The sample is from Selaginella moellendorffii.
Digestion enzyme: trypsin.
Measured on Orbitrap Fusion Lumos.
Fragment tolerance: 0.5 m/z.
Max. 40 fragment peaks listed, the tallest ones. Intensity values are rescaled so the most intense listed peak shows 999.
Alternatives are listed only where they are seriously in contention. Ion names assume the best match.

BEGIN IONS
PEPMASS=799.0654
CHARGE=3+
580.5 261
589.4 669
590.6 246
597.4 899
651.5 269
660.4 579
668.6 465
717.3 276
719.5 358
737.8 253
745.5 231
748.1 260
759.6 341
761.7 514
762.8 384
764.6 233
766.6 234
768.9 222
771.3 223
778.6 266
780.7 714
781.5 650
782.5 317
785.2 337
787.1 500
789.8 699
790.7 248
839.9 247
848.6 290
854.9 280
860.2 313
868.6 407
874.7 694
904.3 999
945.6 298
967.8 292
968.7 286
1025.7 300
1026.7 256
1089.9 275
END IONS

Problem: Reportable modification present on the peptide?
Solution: No modification to report.

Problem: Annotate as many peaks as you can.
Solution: y6 = 589.4; y6 isotope = 590.6; y12++ = 597.4; y7 = 660.4; b6 = 719.5; y8 = 759.6; b14++ = 761.7; b16++ = 868.6; y9 = 874.7; b17++ = 904.3; y10 or b8 = 945.6; b20++ = 1025.7; b21++ = 1089.9

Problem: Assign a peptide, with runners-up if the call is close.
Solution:
#1 SKFQEVPETGVTFADVAGADQAK: 0.99

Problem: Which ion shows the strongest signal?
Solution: For m/z 904.3, the assignment is b17++: the first 17 residues (SKFQEVPETGVTFADVA), charge 2+.

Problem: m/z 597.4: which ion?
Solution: m/z 597.4 is due to y12++, that is, the last 12 residues (TFADVAGADQAK), charge 2+.

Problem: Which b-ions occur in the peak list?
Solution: b6, b14, b16, b17, b20 and b21.

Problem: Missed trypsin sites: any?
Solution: It contains 1, located after K2.